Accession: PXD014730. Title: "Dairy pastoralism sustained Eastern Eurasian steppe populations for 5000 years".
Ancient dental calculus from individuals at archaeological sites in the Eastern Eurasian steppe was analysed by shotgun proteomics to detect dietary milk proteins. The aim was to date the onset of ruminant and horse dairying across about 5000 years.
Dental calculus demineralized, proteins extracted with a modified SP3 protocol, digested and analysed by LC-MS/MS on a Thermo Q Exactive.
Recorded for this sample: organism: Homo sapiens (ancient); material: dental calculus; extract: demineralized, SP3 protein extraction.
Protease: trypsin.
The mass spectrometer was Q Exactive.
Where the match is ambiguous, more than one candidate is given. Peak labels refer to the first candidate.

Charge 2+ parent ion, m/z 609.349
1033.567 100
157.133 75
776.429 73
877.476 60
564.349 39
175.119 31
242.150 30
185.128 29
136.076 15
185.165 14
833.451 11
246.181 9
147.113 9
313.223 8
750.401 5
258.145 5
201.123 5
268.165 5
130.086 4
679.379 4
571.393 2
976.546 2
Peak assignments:
- 175.119: y1 +R
- 564.349: y4 +IYL
- 679.379: y5 +D
- 776.429: y6 +P
- 877.476: y7 +T
- 976.546: y8 +V
- 1033.567: y9 +G
- 185.128: b2 +AI
- 242.150: b3 +G
- 157.133: a2
- 201.123: int. VT
- 258.145: int. GVT
- 136.076: immonium Y
Suggested sequence: AIGVTPDIYLR
Certainty: confident
Formula: C56H92N14O16
Matched intensity: 87%
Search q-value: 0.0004
Measured neutral mass: 1216.683 Da
Residues whose order the peaks leave open: A1-I2, I8-L10